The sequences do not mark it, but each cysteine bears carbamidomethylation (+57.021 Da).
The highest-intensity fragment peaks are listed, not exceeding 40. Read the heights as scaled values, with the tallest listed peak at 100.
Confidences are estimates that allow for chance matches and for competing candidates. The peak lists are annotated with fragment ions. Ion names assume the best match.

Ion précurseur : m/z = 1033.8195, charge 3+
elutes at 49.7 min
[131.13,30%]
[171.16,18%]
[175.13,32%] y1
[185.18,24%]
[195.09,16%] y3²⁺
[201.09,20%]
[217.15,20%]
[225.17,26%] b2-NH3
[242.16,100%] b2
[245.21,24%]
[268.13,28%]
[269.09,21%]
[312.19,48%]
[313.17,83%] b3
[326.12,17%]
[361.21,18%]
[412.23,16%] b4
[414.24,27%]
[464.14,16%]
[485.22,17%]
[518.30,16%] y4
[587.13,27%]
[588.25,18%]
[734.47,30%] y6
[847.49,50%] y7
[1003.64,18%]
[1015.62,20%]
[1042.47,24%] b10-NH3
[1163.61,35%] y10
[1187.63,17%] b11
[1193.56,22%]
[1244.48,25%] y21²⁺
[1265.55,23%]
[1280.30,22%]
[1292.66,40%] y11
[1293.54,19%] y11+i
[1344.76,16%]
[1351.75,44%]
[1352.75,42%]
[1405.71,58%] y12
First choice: LQAVEALCSSQHTHMIESNDISEETIR via the M+1 peak
Match probability: 75%
Lower-ranked matches: LQAVEALCSSQ[+0.9840]HTHMIESNDISEETIR [10%]
Protein: CAP-Gly domain-containing linker protein 2 (CLIP2, Q9UDT6)

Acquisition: Source species: Homo sapiens. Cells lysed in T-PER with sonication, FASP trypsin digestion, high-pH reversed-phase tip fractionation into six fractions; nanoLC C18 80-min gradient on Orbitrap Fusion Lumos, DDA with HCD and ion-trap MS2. Sample conditions: run type: fraction series; strain: HCCLM3; material: cultured cells; health: hepatocellular carcinoma; medium: DMEM with 10% fetal bovine serum; extract: whole-cell lysate tryptic peptides, high-pH reversed-phase fractionated; fraction: 3. The proteins were cleaved with trypsin. Peptides were fragmented with HCD. Fragments were measured at unit resolution, so match them within 0.5 m/z.